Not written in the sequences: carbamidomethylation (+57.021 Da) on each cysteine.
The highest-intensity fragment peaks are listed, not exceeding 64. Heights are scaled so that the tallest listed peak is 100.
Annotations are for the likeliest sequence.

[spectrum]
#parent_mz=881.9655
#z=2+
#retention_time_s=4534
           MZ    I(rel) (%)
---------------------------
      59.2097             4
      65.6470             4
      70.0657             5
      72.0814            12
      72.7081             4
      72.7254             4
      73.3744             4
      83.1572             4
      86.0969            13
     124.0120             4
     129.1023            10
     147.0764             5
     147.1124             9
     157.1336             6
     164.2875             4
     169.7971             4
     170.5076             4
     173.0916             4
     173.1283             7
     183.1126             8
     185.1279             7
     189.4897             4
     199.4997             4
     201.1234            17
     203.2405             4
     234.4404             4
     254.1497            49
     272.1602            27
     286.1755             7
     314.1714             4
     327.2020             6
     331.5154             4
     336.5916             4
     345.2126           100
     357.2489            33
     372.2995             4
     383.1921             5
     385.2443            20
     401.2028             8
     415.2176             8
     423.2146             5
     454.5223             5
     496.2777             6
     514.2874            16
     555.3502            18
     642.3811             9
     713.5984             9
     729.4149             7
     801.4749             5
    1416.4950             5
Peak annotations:
m/z 70.0657: Imm-P
m/z 72.0814: Imm-V
m/z 86.0969: Imm-L/I
m/z 129.1023: y1-H2O
m/z 147.1124: y1
m/z 157.1336: int(AI-CO)
m/z 173.0916: int(TA)
m/z 173.1283: a2
m/z 183.1126: b2-H2O
m/z 185.1279: int(AI)
m/z 201.1234: b2
m/z 254.1497: b3-H2O
m/z 272.1602: b3
m/z 286.1755: int(TAI)
m/z 314.1714: int(AIE)
m/z 327.2020: y3-H2O
m/z 345.2126: y3
m/z 357.2489: a4
m/z 385.2443: b4
m/z 415.2176: int(TAIE)
m/z 496.2777: b5-H2O
m/z 514.2874: b5
m/z 555.3502: y5
m/z 642.3811: y6
m/z 729.4149: y7
Putative IDs:
1) VTAIEGSQFTSSPIPTK - almost certain
Modifications: none
Elemental formula: C78H127N19O27
Monoisotopic mass: 1761.9149 Da
Error: +0.9 ppm
Explained intensity: 78%
Bond coverage: 9 of 16
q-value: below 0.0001

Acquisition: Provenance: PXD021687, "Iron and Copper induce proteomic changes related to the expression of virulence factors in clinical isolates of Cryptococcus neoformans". The sample originates from Cryptococcus neoformans VNI. Sample details: strain: clinical isolate 2807 (VNI); material: cytoplasmic protein extract of yeast cells; medium: minimal medium. For digestion, trypsin was used. The mass spectrometer used for acquisition was Q Exactive HF.